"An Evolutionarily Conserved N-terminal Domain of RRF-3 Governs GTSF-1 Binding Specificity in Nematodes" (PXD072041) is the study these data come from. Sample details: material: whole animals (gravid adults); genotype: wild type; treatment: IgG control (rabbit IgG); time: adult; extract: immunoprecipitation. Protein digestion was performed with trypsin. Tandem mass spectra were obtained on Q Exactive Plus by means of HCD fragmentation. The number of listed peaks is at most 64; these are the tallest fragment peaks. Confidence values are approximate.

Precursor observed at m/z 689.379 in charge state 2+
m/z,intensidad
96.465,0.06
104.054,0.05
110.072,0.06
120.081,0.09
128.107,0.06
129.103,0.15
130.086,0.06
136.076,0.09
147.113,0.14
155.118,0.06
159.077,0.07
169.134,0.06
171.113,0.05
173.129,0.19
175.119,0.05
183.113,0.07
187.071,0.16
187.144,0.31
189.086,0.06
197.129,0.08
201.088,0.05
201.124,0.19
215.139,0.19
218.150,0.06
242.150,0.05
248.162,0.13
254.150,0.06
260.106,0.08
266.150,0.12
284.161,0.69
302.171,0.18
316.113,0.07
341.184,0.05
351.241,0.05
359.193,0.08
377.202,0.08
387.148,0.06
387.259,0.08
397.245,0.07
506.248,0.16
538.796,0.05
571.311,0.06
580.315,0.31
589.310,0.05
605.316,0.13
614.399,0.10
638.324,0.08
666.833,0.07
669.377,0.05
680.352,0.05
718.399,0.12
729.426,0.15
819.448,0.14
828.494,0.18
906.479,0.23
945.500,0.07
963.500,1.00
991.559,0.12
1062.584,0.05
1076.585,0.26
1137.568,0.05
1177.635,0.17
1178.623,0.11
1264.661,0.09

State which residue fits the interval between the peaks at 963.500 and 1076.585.
It works out to 113.085, which fits leucine or isoleucine (L/I) (residue mass 113.084).

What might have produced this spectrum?
LSTLGSTLVEETK
Confidence in the match: 0.99
Not ruled out: none

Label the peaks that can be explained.
y1-H2O	129.103
y1-NH3	130.086
y1	147.113
LG internal	171.113
a2	173.129
b2-H2O	183.113
TL-CO internal	187.144
ST internal	189.086
TL-H2O internal	197.129
b2	201.124
TL internal	215.139
y2	248.162
b3-H2O	284.161
b3	302.171
y3-H2O	359.193
y3	377.202
b4-H2O	397.245
y4	506.248
y10++	538.796
y11-H2O++	580.315
y5	605.316
y6	718.399
y7	819.448
y8	906.479
y9	963.500
y10	1076.585
y11	1177.635
y12	1264.661

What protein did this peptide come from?
Vit-6 (WBGene00278499, A0A2A6BXK3, Pristionchus pacificus), residues 1394 to 1406 (shared; other genes: 1).

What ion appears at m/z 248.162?
mz=248.162; ion=y2; description=the last 2 residues (TK), charge 1+

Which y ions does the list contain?
y1, y2, y3, y4, y5, y6, y7, y8, y9, y10, y11 and y12.